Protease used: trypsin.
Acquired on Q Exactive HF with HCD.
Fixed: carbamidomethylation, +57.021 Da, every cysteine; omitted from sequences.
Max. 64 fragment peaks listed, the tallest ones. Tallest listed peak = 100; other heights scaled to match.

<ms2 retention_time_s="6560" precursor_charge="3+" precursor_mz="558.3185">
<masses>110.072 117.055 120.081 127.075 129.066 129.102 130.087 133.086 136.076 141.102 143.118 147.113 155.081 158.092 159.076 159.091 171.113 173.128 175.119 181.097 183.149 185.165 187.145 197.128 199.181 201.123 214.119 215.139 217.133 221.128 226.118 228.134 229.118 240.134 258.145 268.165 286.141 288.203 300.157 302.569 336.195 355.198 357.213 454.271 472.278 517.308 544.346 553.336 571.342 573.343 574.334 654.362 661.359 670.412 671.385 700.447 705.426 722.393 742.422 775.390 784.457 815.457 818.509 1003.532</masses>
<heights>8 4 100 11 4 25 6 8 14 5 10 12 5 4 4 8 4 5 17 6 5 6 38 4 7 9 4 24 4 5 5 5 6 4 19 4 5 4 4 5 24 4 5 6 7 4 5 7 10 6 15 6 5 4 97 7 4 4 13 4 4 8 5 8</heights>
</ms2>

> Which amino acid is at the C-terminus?
Arginine, symbol R.

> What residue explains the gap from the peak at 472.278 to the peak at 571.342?
Delta = 99.064; match: valine (V) (residue mass 99.068).

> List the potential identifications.
  TLVSAVVNFAPGLTQR, probability 99%

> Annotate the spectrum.
175.119 [y1], 517.308 [y4], 574.334 [y5], 671.385 [y6], 336.195 [y6++], 742.422 [y7], 1003.532 [y9], 215.139 [b2], 472.278 [b5], 571.342 [b6], 670.412 [b7], 784.457 [b8], 158.092 [y1-NH3], 654.362 [y6-NH3], 197.128 [b2-H2O], 454.271 [b5-H2O], 553.336 [b6-H2O], 187.145 [a2], 143.118 [internal-AV-CO], 155.081 [internal-PG], 159.076 [internal-SA], 171.113 [internal-AV], 214.119 [internal-VN], 226.118 [internal-APG], 240.134 [internal-VSA-H2O], 258.145 [internal-VSA], 268.165 [internal-PGL], 357.213 [internal-VSAV], 120.081 [imm(F)]

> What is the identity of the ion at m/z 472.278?
Ion: b5. m/z: 472.278. Corresponds to the first 5 residues (TLVSA), charge 1+.

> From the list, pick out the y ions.
y1, y4, y5, y6, y7 and y9.

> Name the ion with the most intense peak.
The signal at m/z 120.081 is annotated imm(F): the immonium ion of phenylalanine.

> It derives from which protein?
Uncharacterized protein (GEV33_009788, A0A8J6HF56), residues 300 to 315.